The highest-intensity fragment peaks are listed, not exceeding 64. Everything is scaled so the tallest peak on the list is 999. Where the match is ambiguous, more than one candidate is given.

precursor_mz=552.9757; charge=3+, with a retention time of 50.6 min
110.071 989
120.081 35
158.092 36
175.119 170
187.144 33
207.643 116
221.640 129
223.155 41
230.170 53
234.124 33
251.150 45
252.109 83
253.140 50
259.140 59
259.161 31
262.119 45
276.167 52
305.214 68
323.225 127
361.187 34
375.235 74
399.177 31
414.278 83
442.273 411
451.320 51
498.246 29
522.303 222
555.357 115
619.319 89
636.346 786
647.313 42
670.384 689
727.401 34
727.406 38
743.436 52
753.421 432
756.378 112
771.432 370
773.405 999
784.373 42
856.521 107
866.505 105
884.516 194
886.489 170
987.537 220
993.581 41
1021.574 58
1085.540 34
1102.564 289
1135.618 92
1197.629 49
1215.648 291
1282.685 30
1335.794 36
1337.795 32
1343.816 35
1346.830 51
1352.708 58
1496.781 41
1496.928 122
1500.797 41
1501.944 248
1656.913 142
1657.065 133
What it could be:
- [+304.2071]-HLDTLHNFVTR | very high
Modified residues: a TMTpro tag on the N-terminus
Molecular formula: C68[13C]7H118N20[15N]2O20
Theoretical neutral mass: 1655.9068 Da
Mass error: -0.9 ppm
Cleavages seen: 10 of 10
Source protein: Dystonin (Dst, A0A8I5ZQD4)
Organism: Rattus norvegicus
Explained peaks:
- y1, 175.119
- y2, 276.167
- y3, 375.235
- y4, 522.303
- y5, 636.346
- y6, 773.405
- y7, 886.489
- y8, 987.537
- y9, 1102.564
- y10, 1215.648
- b1, 442.273
- b1^2+, 221.640
- b2, 555.357
- b3, 670.384
- b4, 771.432
- b5, 884.516
- b6, 1021.574
- b7, 1135.618
- b8, 1282.685
- y1-NH3, 158.092
- y2-NH3, 259.140
- y4-NH3^2+, 253.140
- y5-NH3, 619.319
- y6-NH3, 756.378
- y9-NH3, 1085.540
- y10-H2O, 1197.629
- b4-H2O, 753.421
- b5-H2O, 866.505
- a1, 414.278
- a4, 743.436
- a5, 856.521
- a6, 993.581
- precursor, 1656.913
- LH-CO internal, 223.155
- NF-CO internal, 234.124
- LH internal, 251.150
- HN internal, 252.109
- NF internal, 262.119
- NFV internal, 361.187
- HNF internal, 399.177
- HNFV internal, 498.246
- imm(H), 110.071
- imm(F), 120.081
- cleaved tag, 305.214

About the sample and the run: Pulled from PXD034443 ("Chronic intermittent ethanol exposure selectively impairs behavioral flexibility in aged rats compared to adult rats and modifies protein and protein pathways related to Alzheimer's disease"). The sample comes from Rattus norvegicus. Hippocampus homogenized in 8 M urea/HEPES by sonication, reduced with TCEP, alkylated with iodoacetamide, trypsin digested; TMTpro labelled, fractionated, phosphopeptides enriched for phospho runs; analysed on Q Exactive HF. Protease for the digest: trypsin. Instrument of acquisition: Q Exactive HF.